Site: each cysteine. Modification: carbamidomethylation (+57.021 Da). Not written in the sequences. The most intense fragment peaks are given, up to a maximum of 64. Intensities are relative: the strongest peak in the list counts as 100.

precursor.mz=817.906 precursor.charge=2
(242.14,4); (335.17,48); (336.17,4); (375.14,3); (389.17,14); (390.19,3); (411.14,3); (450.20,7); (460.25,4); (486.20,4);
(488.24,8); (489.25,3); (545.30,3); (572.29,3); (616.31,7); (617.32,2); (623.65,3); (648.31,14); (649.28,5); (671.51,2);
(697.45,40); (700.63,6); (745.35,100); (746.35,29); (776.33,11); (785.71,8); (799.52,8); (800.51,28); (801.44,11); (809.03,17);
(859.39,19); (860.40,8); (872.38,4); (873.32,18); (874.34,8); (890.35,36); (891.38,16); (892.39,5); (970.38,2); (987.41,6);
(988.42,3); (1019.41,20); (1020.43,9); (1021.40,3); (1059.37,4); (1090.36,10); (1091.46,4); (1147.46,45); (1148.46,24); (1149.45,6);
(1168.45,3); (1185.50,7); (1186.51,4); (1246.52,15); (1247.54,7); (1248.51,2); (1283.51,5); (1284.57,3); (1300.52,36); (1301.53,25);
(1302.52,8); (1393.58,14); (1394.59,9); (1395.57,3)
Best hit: IQFVGACNPPTDPGR[+6.0201]
ID confidence: confident
Modifications: a heavy SILAC label on R15
Explained intensity: 86%
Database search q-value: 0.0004
Protein: Cytoplasmic dynein 1 heavy chain 1 (DYNC1H1, Q14204)
Protein positions: 2706-2720
Stretches of unproven order: I1-Q2, P10-T11, P13-R15
Explained peaks:
(242.14,4) (b2); (335.17,48) (y3); (336.17,4) (?); (375.14,3) (?); (389.17,14) (b3); (390.19,3) (b3 iso1); (411.14,3) (?); (450.20,7) (y4); (460.25,4) (a4); (486.20,4) (?);
(488.24,8) (b4); (489.25,3) (b4 iso1); (545.30,3) (b5); (572.29,3) (?); (616.31,7) (b6); (617.32,2) (b6 iso1); (623.65,3) (?); (648.31,14) (y6); (649.28,5) (y6 iso1); (671.51,2) (?);
(697.45,40) (y13++); (700.63,6) (?); (745.35,100) (y7); (746.35,29) (y7 iso1); (776.33,11) (b7); (785.71,8) (?); (799.52,8) (?); (800.51,28) (?); (801.44,11) (?); (809.03,17) (p-H2O++);
(859.39,19) (y8); (860.40,8) (y8 iso1); (872.38,4) (b8-H2O); (873.32,18) (b8-NH3); (874.34,8) (b8-NH3 iso1); (890.35,36) (b8); (891.38,16) (b8 iso1); (892.39,5) (?); (970.38,2) (b9-NH3); (987.41,6) (b9);
(988.42,3) (b9 iso1); (1019.41,20) (y9); (1020.43,9) (y9 iso1); (1021.40,3) (?); (1059.37,4) (?); (1090.36,10) (y10); (1091.46,4) (y10 iso1); (1147.46,45) (y11); (1148.46,24) (y11 iso1); (1149.45,6) (?);
(1168.45,3) (b11-NH3); (1185.50,7) (b11); (1186.51,4) (b11 iso1); (1246.52,15) (y12); (1247.54,7) (y12 iso1); (1248.51,2) (?); (1283.51,5) (b12-NH3); (1284.57,3) (b12-NH3 iso1); (1300.52,36) (b12); (1301.53,25) (b12 iso1);
(1302.52,8) (?); (1393.58,14) (y13); (1394.59,9) (y13 iso1); (1395.57,3) (?)

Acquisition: Sample species: Homo sapiens. The sample: strain: 293T; material: cell lysate; extract: streptavidin affinity purification. The peptides result from digestion with trypsin. Mass spectrometer: LTQ Orbitrap Velos. Fragment tolerance: 0.5 m/z.